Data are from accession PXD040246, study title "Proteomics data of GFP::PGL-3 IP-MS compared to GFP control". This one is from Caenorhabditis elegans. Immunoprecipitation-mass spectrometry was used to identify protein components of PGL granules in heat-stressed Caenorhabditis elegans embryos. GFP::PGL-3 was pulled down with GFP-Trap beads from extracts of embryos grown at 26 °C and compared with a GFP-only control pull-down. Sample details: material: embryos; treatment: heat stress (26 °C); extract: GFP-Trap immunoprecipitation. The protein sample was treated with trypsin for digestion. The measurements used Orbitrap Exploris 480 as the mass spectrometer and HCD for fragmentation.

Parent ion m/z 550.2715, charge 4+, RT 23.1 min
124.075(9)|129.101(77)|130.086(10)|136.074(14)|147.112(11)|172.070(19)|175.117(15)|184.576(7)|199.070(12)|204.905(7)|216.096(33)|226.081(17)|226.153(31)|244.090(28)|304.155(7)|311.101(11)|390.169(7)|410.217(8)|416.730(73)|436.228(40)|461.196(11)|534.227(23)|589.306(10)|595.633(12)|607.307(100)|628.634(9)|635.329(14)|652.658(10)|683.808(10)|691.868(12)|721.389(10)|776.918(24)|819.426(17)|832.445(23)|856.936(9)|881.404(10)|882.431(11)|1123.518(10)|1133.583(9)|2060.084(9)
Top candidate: NEGNAC[+57.0215]GILHGKDPKPTFDK
Estimated probability: 90%
Other candidates: n/a
Monoisotopic mass: 2197.0586 Da
Mass error: -0.8 ppm
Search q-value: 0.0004
Organism: Caenorhabditis elegans
Precursor neutral mass: 2197.057 Da
Annotated peaks:
124.075(9) (unassigned)|129.101(77) (y1-H2O)|130.086(10) (y1-NH3)|136.074(14) (unassigned)|147.112(11) (y1)|172.070(19) (GN internal)|175.117(15) (unassigned)|184.576(7) (unassigned)|199.070(12) (unassigned)|204.905(7) (unassigned)|216.096(33) (a2)|226.081(17) (b2-H2O)|226.153(31) (PK internal)|244.090(28) (b2)|304.155(7) (y5^2)|311.101(11) (unassigned)|390.169(7) (unassigned)|410.217(8) (unassigned)|416.730(73) (y7^2)|436.228(40) (unassigned)|461.196(11) (PTFD internal)|534.227(23) (unassigned)|589.306(10) (unassigned)|595.633(12) (unassigned)|607.307(100) (y5)|628.634(9) (unassigned)|635.329(14) (y11^2)|652.658(10) (unassigned)|683.808(10) (b13^2)|691.868(12) (y12^2)|721.389(10) (unassigned)|776.918(24) (y14^2)|819.426(17) (unassigned)|832.445(23) (y7)|856.936(9) (y15^2)|881.404(10) (unassigned)|882.431(11) (unassigned)|1123.518(10) (unassigned)|1133.583(9) (unassigned)|2060.084(9) (unassigned)